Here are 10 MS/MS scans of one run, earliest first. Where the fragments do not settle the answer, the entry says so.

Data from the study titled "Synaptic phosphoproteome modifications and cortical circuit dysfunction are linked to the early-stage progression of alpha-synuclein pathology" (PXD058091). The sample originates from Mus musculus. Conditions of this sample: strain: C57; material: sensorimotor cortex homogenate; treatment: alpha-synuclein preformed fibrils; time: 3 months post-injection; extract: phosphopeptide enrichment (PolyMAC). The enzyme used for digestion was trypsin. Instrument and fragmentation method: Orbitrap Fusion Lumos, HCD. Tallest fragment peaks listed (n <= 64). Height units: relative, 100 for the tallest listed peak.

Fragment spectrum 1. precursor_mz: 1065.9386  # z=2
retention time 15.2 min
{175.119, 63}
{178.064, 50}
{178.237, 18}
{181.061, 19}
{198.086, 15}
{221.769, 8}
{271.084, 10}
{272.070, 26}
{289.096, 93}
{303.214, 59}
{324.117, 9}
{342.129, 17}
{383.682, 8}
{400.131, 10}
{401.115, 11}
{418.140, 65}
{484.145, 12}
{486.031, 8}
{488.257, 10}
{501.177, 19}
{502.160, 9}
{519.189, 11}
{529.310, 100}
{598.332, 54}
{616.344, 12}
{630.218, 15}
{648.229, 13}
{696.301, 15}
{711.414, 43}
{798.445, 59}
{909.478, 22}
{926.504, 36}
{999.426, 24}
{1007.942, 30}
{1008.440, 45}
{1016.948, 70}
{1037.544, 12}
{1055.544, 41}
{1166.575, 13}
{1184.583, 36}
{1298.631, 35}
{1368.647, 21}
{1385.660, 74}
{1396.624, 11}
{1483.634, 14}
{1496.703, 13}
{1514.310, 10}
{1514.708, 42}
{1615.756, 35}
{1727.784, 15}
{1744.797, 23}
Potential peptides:
#1 C(cam)QETESNEEQSIS(ph)PEKR - 98%
Matched peaks: 175.119 y1, 271.084 b2-H2O, 272.070 b2-NH3, 289.096 b2, 303.214 y2, 400.131 b3-H2O, 401.115 b3-NH3, 418.140 b3, 501.177 b4-H2O, 502.160 b4-NH3, 519.189 b4, 529.310 y4, 598.332 y5-H3PO4, 630.218 b5-H2O, 648.229 b5, 696.301 y5, 711.414 y6-H3PO4, 798.445 y7-H3PO4, 926.504 y8-H3PO4, 1016.948 precursor-H3PO4++, 1055.544 y9-H3PO4, 1184.583 y10-H3PO4, 1298.631 y11-H3PO4, 1385.660 y12-H3PO4, 1396.624 y11, 1483.634 y12, 1514.708 y13-H3PO4, 1615.756 y14-H3PO4, 1744.797 y15-H3PO4

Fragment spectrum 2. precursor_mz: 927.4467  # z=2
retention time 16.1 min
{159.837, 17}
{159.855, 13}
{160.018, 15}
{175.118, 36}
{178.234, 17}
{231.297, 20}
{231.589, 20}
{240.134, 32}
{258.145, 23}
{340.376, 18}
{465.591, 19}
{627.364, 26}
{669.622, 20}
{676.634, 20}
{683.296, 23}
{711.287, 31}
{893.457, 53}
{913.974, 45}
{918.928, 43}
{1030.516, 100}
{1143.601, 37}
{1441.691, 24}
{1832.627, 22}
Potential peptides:
#1 DVAQC(cam)HLHHENPALGR - 90%
Matched peaks: 175.118 y1, 258.145 a3, 683.296 a6, 711.287 b6, 893.457 y8, 918.928 precursor-NH3++, 1030.516 y9, 1143.601 y10

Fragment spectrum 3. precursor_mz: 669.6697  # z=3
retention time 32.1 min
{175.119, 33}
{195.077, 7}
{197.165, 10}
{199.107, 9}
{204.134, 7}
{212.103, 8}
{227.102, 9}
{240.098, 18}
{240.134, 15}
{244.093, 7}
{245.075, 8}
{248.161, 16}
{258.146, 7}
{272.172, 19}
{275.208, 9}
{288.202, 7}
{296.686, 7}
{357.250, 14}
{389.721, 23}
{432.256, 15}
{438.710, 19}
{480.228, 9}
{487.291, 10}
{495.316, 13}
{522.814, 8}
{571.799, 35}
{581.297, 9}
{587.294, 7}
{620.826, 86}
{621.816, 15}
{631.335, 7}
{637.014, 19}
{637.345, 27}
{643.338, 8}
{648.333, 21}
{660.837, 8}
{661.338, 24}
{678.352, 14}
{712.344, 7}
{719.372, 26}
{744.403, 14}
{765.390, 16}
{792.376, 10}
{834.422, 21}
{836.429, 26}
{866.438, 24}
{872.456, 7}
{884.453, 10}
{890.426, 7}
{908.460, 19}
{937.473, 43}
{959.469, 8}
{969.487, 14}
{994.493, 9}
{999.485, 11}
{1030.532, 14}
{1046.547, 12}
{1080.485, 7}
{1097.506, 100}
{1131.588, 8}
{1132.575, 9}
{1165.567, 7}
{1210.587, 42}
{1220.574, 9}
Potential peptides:
#1 RRIS(ph)PADTPVSESSSPLK - 90%
Matched peaks: 248.161 b4-H3PO4++, 296.686 b5-H3PO4++, 357.250 y3, 389.721 b7-H3PO4++, 438.710 b7++, 480.228 b8-H2O++, 495.316 b4-H3PO4, 587.294 b10++, 637.014 precursor-H3PO4+++, 637.345 precursor-H3PO4+++ iso1, 834.422 y8, 1030.532 y10, 1131.588 y11
Likely also present: KIC(cam)TASENFLR, charge 2, m/z 669.85; its peaks: 175.119 y1, 288.202 y2, 661.338 b6, 765.390 y6, 836.429 y7, 937.473 y8, 1097.506 y9, 1210.587 y10

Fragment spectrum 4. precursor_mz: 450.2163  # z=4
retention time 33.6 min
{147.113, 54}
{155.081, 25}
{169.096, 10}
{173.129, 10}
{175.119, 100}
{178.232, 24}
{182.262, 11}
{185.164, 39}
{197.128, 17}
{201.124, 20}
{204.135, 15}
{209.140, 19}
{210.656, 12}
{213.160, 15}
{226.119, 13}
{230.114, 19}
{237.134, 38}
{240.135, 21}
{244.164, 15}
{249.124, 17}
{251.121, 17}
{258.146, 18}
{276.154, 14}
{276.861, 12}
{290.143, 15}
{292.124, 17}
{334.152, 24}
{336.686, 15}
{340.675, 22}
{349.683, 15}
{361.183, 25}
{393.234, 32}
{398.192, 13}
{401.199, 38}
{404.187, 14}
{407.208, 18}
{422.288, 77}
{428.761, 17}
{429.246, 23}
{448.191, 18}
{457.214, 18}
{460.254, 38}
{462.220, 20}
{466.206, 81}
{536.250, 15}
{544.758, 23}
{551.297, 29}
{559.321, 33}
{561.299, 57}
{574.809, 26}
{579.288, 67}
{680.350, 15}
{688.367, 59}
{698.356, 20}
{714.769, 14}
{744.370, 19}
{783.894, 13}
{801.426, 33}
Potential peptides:
#1 HVDNIMFENHTVADR - 99%
Matched peaks: 173.129 int(TV-CO), 175.119 y1, 201.124 int(TV), 209.140 a2, 237.134 b2, 290.143 y2, 334.152 b3-H2O, 340.675 y6-H2O++, 349.683 y6++, 361.183 y3, 398.192 y7-NH3++, 448.191 b4-H2O, 460.254 y4, 462.220 y8-H2O++, 466.206 b4, 536.250 y9-NH3++, 544.758 y9++, 551.297 a5, 561.299 y5, 579.288 b5, 680.350 y6-H2O, 698.356 y6

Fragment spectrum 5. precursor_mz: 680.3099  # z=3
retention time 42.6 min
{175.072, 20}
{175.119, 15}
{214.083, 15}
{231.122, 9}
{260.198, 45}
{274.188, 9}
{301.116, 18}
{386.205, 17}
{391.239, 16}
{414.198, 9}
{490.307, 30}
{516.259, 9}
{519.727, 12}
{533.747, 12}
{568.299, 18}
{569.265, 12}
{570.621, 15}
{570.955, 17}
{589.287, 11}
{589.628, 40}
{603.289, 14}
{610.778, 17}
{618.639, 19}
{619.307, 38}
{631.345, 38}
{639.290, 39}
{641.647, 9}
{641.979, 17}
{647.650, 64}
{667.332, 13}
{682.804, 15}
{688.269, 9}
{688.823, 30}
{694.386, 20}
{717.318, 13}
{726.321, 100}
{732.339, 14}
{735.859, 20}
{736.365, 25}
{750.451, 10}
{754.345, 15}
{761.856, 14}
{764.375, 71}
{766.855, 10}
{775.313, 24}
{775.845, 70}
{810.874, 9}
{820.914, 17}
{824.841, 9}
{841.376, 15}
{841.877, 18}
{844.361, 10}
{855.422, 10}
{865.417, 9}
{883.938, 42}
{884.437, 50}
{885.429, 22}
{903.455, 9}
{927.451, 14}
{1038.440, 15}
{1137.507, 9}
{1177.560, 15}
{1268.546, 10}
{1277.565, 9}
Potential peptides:
#1 SSGS(ph)LGHRPSQEMDVMLK - 99%
Matched peaks: 175.072 b2, 214.083 b3-H2O, 260.198 y2, 301.116 b4-H3PO4, 391.239 y3, 414.198 b5-H3PO4, 490.307 y4, 589.287 y10++, 603.289 b12-H3PO4++, 647.650 precursor-H3PO4+++, 667.332 y11++, 726.321 b14-H3PO4++, 735.859 y12++, 736.365 y6, 764.375 y13++, 775.313 b14++, 775.845 b15-H3PO4++, 820.914 y14++, 824.841 b15++, 841.376 b16-H3PO4++, 841.877 b16-H3PO4++ iso1, 844.361 b8-H2O, 855.422 y15-H3PO4++, 865.417 y7, 883.938 y16-H3PO4++, 884.437 y16-H3PO4++ iso1, 927.451 y17-H3PO4++, 1177.560 y10

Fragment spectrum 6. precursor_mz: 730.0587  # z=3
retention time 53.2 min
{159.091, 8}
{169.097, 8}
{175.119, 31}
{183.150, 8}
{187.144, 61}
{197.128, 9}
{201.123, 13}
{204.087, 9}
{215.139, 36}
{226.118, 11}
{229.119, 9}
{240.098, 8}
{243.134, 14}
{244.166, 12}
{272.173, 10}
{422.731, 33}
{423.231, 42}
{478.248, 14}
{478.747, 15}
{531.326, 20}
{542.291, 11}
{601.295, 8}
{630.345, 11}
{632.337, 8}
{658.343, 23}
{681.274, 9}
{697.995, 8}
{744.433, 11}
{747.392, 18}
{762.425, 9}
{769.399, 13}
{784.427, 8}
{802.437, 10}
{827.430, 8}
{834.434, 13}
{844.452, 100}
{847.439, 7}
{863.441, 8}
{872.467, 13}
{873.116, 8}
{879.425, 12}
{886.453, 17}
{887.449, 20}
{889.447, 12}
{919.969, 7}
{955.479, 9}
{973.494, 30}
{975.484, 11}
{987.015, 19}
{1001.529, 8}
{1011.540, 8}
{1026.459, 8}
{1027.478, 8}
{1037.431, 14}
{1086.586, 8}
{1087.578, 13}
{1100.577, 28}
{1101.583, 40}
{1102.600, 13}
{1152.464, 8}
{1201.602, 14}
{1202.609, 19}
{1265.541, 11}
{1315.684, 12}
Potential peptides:
#1 FLRELQAQDVDEGATARLR - 90%
Matched peaks: 175.119 y1, 542.291 b9-H2O++, 658.343 b11++, 744.433 y7, 886.453 y16++, 955.479 y17-H2O++, 1087.578 y10, 1101.583 b9, 1202.609 y11, 1315.684 b11

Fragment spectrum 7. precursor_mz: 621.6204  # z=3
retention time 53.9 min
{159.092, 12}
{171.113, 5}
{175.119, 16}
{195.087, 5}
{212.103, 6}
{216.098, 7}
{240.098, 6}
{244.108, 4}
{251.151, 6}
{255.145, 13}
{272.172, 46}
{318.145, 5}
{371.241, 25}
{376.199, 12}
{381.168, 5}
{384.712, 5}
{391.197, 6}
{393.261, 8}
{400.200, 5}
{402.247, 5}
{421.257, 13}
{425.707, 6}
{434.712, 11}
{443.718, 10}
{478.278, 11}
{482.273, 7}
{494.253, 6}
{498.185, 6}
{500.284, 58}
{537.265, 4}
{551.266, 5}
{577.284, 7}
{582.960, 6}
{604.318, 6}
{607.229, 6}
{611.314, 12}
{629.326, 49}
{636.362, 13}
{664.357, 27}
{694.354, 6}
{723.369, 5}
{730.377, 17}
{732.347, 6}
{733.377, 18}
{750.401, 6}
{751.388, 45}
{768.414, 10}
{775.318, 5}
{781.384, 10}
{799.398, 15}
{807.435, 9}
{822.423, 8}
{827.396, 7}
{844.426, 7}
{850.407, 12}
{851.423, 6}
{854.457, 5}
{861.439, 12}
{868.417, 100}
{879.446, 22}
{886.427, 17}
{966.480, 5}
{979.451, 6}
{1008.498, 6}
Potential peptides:
#1 GLLHGWSQSS(ph)TEEVPR - 98%
Matched peaks: 159.092 imm. W, 171.113 b2, 175.119 y1, 195.087 int(HG), 216.098 int(SQ), 244.108 int(GW), 251.151 int(LH), 255.145 y2-NH3, 272.172 y2, 371.241 y3, 376.199 b7++, 381.168 int(HGW), 393.261 a4, 400.200 y7-H3PO4++, 421.257 b4, 443.718 y8-H3PO4++, 478.278 b5, 482.273 y4-H2O, 494.253 int(LHGW), 500.284 y4, 551.266 y10-H3PO4++, 611.314 y5-H2O, 629.326 y5, 636.362 a6, 664.357 b6, 730.377 y6, 733.377 b7-H2O, 751.388 b7, 799.398 y7-H3PO4, 861.439 b8-H2O, 879.446 b8, 886.427 y8-H3PO4, 966.480 b9

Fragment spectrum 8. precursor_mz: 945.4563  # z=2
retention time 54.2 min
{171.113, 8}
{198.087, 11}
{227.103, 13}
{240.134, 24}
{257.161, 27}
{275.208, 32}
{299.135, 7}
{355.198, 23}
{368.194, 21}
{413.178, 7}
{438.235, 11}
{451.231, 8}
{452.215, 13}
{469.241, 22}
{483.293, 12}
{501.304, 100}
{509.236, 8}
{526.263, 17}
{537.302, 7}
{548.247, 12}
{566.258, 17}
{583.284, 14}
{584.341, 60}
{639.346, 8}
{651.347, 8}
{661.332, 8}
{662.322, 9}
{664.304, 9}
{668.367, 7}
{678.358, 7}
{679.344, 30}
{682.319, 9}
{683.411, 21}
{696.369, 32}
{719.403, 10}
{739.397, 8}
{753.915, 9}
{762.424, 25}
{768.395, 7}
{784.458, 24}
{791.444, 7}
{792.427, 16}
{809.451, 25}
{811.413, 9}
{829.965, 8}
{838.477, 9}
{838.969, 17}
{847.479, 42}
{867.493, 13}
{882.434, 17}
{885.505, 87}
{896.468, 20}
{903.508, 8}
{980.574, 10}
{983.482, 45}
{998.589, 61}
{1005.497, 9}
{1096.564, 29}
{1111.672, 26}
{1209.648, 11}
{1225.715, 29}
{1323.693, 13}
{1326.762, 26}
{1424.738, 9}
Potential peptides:
#1 GIS(ph)QTNLITTVT(ph)PEKK - 99%
Matched peaks: 171.113 b2, 227.103 int(PE), 240.134 b3-H3PO4, 275.208 y2, 355.198 int(PEK), 368.194 b4-H3PO4, 469.241 b5-H3PO4, 483.293 y4-H2O, 501.304 y4, 583.284 b6-H3PO4, 584.341 y5-H3PO4, 664.304 y5-H2O, 682.319 y5, 683.411 y6-H3PO4, 696.369 b7-H3PO4, 768.395 y13-NH3++, 784.458 y7-H3PO4, 809.451 b8-H3PO4, 811.413 y14-H3PO4++, 882.434 y7, 885.505 y8-H3PO4, 896.468 precursor-H3PO4++, 983.482 y8, 998.589 y9-H3PO4, 1096.564 y9, 1111.672 y10-H3PO4, 1209.648 y10, 1225.715 y11-H3PO4, 1323.693 y11, 1326.762 y12-H3PO4, 1424.738 y12

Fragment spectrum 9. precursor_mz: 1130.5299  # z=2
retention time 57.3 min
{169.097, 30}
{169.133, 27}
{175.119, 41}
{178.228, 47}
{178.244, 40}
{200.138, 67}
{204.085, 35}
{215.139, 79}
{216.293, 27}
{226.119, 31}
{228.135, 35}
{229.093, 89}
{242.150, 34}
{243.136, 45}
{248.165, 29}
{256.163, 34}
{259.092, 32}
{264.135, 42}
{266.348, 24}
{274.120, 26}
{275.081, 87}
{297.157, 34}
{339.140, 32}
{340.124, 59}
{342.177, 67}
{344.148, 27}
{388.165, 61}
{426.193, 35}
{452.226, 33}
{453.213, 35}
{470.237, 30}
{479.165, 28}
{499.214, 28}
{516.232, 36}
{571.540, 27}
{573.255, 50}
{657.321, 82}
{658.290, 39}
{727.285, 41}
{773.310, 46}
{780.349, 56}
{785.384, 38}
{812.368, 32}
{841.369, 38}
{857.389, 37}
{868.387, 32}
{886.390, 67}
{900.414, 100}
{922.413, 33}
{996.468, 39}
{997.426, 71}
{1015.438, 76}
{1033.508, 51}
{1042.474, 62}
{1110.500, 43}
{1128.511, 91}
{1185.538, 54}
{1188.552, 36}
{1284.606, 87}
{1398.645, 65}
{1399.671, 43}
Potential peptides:
#1 LEGGKGDQDDLGVNC(cam)LQNNLT - 90%
Matched peaks: 215.139 a2, 243.136 b2, 342.177 int(NNL), 344.148 int(DDL), 388.165 int(NC(cam)L), 470.237 int(LQNN), 499.214 b10-H2O++, 657.321 b7, 785.384 b8, 900.414 b9, 997.426 b10-H2O, 1015.438 b10, 1110.500 b11-H2O, 1128.511 b11, 1185.538 b12, 1284.606 b13, 1398.645 b14

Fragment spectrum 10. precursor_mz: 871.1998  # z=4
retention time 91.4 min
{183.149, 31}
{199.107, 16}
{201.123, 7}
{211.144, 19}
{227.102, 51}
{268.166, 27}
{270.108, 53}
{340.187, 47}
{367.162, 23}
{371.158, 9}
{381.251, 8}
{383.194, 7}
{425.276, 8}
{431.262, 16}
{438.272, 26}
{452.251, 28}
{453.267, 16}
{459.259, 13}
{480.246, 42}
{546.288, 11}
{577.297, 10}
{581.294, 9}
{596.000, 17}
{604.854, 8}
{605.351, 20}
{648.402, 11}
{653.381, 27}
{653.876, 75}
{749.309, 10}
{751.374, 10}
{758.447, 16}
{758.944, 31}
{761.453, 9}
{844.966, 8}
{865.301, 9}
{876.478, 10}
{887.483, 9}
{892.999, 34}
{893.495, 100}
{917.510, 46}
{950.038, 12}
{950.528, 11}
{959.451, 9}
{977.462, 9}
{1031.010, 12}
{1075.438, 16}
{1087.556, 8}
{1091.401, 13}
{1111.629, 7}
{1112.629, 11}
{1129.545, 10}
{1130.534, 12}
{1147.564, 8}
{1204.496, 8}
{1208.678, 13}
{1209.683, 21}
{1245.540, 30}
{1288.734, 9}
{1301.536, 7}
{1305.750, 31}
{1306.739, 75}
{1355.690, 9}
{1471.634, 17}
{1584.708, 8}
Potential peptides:
#1 GIPLPTGDTS(ph)PEPELLPGDPLPPPKEVINGNIK - 70%
#2 GIPLPTGDT(ph)SPEPELLPGDPLPPPKEVINGNIK - 10%
#3 GIPLPT(ph)GDTSPEPELLPGDPLPPPKEVINGNIK - 10%
The fragments leave the site open.
Matched peaks, taking the likeliest candidate: 268.166 b3, 381.251 b4, 431.262 y4, 604.854 y11++, 653.381 y12++, 758.447 y14++, 892.999 y17++, 1147.564 b12-H3PO4, 1245.540 b12, 1288.734 y12-NH3, 1305.750 y12, 1471.634 b14, 1584.708 b15